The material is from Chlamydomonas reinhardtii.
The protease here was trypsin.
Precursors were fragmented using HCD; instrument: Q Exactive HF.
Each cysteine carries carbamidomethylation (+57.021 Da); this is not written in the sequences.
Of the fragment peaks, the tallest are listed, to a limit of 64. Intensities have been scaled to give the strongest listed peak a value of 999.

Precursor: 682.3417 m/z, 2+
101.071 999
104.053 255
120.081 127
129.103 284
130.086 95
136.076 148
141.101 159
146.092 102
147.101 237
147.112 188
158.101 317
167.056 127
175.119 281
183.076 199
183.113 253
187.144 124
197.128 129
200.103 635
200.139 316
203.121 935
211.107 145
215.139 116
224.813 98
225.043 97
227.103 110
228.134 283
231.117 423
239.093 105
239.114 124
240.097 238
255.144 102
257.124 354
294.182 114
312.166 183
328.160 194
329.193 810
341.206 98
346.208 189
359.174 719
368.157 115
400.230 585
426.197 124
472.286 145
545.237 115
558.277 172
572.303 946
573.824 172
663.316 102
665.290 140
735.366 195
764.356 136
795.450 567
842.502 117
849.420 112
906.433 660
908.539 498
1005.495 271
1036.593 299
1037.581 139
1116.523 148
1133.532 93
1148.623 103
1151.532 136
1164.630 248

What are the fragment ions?
147.112 y1+, 346.208 y3+, 572.303 y5+, 735.366 y6+, 906.433 y8+, 1005.495 y9+, 231.117 b2+, 359.174 b3+, 129.103 y1-H2O+, 130.086 y1-NH3+, 1116.523 y10-NH3+, 558.277 y10-H2O++, 203.121 a2+, 426.197 int. PEAQ, 101.071 imm. Q, 104.053 imm. M, 136.076 imm. Y

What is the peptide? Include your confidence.
1. MVQVGNYPEAQK (99%)
Another precursor seems to contribute: AQQQLNPALAPGR (2+), giving 175.119 y1+, 200.103 b2+, 328.160 b3+, 329.193 y3+, 400.230 y4+, 795.450 y8+, 1036.593 y10+